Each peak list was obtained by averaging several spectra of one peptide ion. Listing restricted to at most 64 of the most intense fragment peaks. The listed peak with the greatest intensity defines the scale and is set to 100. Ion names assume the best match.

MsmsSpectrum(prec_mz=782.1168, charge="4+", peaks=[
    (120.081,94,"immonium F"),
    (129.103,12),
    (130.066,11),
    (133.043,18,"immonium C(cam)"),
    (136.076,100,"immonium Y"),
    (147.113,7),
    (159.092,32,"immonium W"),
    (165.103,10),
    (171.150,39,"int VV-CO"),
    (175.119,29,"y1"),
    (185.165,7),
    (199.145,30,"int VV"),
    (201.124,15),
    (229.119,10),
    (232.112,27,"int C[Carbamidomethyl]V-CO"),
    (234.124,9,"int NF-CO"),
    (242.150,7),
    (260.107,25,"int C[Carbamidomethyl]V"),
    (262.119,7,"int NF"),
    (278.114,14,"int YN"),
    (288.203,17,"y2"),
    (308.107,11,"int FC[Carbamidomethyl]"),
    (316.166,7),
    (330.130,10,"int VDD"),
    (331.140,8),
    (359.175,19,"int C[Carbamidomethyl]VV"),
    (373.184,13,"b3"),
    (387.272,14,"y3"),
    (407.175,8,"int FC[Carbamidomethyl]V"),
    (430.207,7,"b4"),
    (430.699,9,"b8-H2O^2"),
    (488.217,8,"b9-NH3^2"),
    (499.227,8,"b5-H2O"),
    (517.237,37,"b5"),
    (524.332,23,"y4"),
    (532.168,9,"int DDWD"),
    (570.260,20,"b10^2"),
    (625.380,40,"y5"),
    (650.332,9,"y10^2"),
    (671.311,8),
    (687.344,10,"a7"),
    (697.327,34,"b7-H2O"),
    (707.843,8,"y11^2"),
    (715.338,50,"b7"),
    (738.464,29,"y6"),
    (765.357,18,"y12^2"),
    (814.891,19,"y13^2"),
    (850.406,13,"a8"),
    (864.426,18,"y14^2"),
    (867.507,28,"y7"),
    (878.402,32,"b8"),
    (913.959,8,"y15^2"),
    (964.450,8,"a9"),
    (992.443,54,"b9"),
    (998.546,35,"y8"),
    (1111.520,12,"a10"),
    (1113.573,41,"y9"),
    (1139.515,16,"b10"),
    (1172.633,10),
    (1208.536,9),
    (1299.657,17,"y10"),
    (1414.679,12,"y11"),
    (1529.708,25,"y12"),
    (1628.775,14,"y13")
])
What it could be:
#1 RTDGSPTYNFC[Carbamidomethyl]VVVDDWDMEITHVIR | 99%
Share of listed intensity explained: 91%; Protein: Glutamate--tRNA ligase (gltX, P04805); Residues: 174-199; Order not fixed by the main ion series: R1-D3, P6-T7

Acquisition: Sample: Escherichia coli. Fragmentation mode: HCD.